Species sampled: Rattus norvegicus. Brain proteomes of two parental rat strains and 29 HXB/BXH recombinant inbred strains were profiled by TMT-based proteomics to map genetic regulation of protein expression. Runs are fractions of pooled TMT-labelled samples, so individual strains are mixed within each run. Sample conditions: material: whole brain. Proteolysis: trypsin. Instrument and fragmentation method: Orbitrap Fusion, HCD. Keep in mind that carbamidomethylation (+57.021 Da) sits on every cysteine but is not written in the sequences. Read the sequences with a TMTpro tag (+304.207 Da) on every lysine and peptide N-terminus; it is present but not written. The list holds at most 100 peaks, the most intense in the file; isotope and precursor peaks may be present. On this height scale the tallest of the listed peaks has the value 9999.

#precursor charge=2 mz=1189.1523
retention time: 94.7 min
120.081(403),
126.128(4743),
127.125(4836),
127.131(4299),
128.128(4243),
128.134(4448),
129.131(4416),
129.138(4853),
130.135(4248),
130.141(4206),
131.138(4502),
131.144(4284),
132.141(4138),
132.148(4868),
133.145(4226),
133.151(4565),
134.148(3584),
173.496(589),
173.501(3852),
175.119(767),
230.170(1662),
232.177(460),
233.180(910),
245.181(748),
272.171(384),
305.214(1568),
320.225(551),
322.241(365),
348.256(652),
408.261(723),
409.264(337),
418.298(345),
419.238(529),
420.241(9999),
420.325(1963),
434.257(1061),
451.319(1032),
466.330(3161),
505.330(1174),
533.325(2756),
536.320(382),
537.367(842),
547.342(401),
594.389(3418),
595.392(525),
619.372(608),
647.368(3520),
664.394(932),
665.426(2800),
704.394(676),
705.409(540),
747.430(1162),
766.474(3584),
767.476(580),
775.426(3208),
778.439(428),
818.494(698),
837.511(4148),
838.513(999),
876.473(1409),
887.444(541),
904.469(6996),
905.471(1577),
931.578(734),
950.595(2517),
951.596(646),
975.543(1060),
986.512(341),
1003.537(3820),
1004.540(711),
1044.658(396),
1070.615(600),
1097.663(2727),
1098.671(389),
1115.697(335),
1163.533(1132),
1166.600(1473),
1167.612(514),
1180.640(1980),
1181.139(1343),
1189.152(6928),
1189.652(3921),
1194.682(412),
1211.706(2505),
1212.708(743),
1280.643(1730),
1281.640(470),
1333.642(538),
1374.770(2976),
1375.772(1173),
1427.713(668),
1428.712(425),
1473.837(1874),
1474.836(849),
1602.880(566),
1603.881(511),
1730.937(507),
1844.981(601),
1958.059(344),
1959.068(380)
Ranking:
1) EITGLLLAVPSCDISLTDR (90%)
PTMs: only the fixed ones; Chemical formula: C97[13C]7H178N24[15N]2O34S; Calculated mass: 2376.2895 Da; Explained intensity: 48%; Source protein: KN motif and ankyrin repeat domain-containing protein 2 (Kank2, D3ZD05); Location: 782-800; Species: Rattus norvegicus; Precursor neutral mass: 2376.290 Da; Order taken from the database: T3-G4, P10-D13, I14-D18
Interpreted peaks:
- 126.128: tag reporter
- 127.125: tag reporter
- 127.131: tag reporter
- 128.128: tag reporter
- 128.134: tag reporter
- 129.131: tag reporter
- 129.138: tag reporter
- 130.135: tag reporter
- 130.141: tag reporter
- 131.138: tag reporter
- 131.144: tag reporter
- 132.141: tag reporter
- 132.148: tag reporter
- 133.145: tag reporter
- 133.151: tag reporter
- 134.148: tag reporter
- 175.119: y1
- 305.214: tag ion
- 434.257: b1
- 547.342: b2
- 704.394: y6
- 705.409: b4
- 818.494: b5
- 931.578: b6
- 1044.658: b7
- 1115.697: b8
- 1163.533: y10
- 1180.640: precursor-NH3++
- 1181.139: precursor-NH3++ M+1
- 1189.152: precursor++
- 1189.652: precursor++ M+1
- 1333.642: y12